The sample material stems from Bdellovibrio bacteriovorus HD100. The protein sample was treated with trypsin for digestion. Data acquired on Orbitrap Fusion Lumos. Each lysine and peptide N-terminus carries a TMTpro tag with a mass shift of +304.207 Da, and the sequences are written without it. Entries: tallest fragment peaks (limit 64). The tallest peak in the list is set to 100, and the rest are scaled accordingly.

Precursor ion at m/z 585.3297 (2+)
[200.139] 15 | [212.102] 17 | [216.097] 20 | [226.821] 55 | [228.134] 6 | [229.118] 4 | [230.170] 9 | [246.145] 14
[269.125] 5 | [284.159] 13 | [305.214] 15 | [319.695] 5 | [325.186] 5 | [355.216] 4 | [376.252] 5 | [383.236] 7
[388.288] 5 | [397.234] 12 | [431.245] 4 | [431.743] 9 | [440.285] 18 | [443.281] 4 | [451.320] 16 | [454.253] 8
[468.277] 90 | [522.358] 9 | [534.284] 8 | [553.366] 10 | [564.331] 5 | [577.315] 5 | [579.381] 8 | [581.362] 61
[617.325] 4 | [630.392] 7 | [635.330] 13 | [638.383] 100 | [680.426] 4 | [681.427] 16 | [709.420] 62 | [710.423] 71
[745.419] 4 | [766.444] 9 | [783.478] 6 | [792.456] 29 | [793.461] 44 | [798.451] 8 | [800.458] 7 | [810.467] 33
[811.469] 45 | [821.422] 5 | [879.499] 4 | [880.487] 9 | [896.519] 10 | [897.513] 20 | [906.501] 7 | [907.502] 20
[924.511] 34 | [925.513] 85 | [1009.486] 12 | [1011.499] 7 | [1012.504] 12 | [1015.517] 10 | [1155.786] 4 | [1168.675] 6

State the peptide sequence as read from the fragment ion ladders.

The precursor appears at m/z 585.3297 with charge 2+; its neutral mass is 1168.645 Da.

b ladder, starting at 1.007 for a proton, read from the N-terminus:
b1 468.277: +467.270 = Y with the terminal +304.21
b2 581.362: +113.085 = L/I
b3 638.383: +57.021 = G
b4 709.420: +71.037 = A
b5 810.467: +101.047 = T
b6 924.511: +114.044 = N
Between the last b ion and the whole peptide (MH+ - H2O): 227.13 = possibly A + R, or L/I + N, or Q + V

That gives YLGATN[227.13]; these steps do not settle the rest. L = Leu or Ile.

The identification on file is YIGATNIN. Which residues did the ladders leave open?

IN weighs 227.127, for the gap of 227.13.
The peptide's calculated mass is 1168.641 Da.

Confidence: 98%
Peak identities: y2 = 246.145 | b1 = 468.277 | b2 = 581.362 | b3 = 638.383 | b4 = 709.420 | b5 = 810.467 | b6 = 924.511 | y2-H2O = 228.134 | y2-NH3 = 229.118 | b5-H2O = 792.456 | b6-H2O = 906.501 | a1 = 440.285 | a2 = 553.366 | a4 = 681.427 | a6 = 896.519 | int(TN) = 216.097 | intact tag = 305.214